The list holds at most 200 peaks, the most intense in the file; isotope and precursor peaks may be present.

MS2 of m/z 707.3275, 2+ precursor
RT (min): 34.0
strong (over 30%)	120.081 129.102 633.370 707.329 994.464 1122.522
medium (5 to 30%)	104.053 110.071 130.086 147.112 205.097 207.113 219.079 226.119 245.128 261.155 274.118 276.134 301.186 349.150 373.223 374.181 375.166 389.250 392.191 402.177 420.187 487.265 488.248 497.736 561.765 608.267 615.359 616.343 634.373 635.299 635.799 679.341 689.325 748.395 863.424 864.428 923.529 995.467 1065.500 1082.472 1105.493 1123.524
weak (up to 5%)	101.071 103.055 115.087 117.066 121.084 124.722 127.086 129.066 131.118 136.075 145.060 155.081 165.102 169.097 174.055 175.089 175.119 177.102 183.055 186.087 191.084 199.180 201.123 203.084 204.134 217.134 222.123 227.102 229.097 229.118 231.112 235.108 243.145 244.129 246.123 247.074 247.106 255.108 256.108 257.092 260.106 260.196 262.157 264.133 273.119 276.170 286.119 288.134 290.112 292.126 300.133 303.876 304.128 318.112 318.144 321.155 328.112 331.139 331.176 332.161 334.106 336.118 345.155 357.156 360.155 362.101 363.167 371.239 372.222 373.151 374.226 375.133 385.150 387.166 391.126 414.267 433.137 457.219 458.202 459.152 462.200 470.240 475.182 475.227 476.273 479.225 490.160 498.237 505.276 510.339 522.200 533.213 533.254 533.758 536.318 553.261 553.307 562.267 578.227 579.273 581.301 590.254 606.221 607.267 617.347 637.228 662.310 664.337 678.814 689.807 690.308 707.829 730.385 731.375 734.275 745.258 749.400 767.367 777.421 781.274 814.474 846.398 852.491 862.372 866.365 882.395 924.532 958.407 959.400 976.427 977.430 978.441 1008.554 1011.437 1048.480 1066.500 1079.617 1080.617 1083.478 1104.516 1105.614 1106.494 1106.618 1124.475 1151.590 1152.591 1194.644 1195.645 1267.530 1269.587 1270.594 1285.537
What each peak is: 101.071: internal GA-CO; 104.053: immonium M; 117.066: a2; 120.081: immonium F; 121.084: immonium F 13C; 129.066: internal GA; 129.102: y1-H2O; 130.086: y1-NH3; 145.060: b2; 147.112: y1; 175.089: internal AM-CO; 177.102: internal FG-CO; 203.084: internal AM; 205.097: internal FG; 207.113: internal SF-CO; 217.134: internal PF-CO; 235.108: internal SF; 243.145: y2-H2O; 244.129: y2-NH3; 245.128: internal PF; 247.074: internal MD; 260.106: internal GAM; 261.155: y2; 262.157: y2 13C; 264.133: a3; 274.118: b3-H2O; 276.134: internal FGA; 276.170: internal FK; 292.126: b3; 318.112: internal AMD; 321.155: a4; 328.112: internal DDP; 331.139: b4-H2O; 349.150: b4; 360.155: internal DPF; 362.101: internal MDD; 363.167: internal SFGA; 371.239: y3-H2O; 372.222: y3-NH3; 373.223: internal PFK; 374.226: internal PFK 13C; 375.133: internal GAMD; 389.250: y3; 392.191: a5; 402.177: b5-H2O; 420.187: b5; 433.137: internal AMDD; 459.152: internal MDDP; 475.182: internal DDPF; 487.265: internal PFKN; 488.248: internal DPFK; 497.736: y8^2; 498.237: y8^2 13C; 533.213: b6-H2O; 533.254: y9^2; 533.758: y9^2 13C; 536.318: y4; 561.765: y10^2; 562.267: y10^2 13C; 616.343: y5-NH3; 617.347: y5-NH3 13C; 633.370: y5; 634.373: y5 13C; 635.299: y11^2; 635.799: y11^2 13C; 678.814: y12^2; 707.329: p^2; 707.829: p^2 13C; 730.385: y6-H2O; 731.375: y6-NH3; 748.395: y6; 749.400: y6 13C; 781.274: b8; 846.398: y7-NH3; 863.424: y7; 864.428: y7 13C; 994.464: y8; 995.467: y8 13C; 1048.480: y9-NH3; 1065.500: y9; 1066.500: y9 13C; 1104.516: y10-H2O; 1105.493: y10-NH3; 1106.494: y10-NH3 13C; 1122.522: y10; 1123.524: y10 13C; 1267.530: b12; 1269.587: y11; 1270.594: y11 13C
Match: GSFGAMDDPFKNK (near certain, 99%)
Mods: none; Chemical formula: C62H92N16O20S; Precursor error: +0.7 ppm; Cleavages seen: 12 of 12; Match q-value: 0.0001; Organism: Homo sapiens; Neutral mass: 1412.640 Da
Likely also present: M[+15.9949]ADGVANVEHILK/2 at m/z 706.86, with 219.079: b2; 260.196: y2; 334.106: b3; 391.126: b4; 510.339: y4; 852.491: y7; 923.529: y8; 1079.617: y10; 1194.644: y11

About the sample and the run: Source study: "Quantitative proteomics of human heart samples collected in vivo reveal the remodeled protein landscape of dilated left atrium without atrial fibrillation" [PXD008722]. The sample was obtained from Homo sapiens. Cleaved with trypsin. Which instrument and fragmentation? Q Exactive and HCD.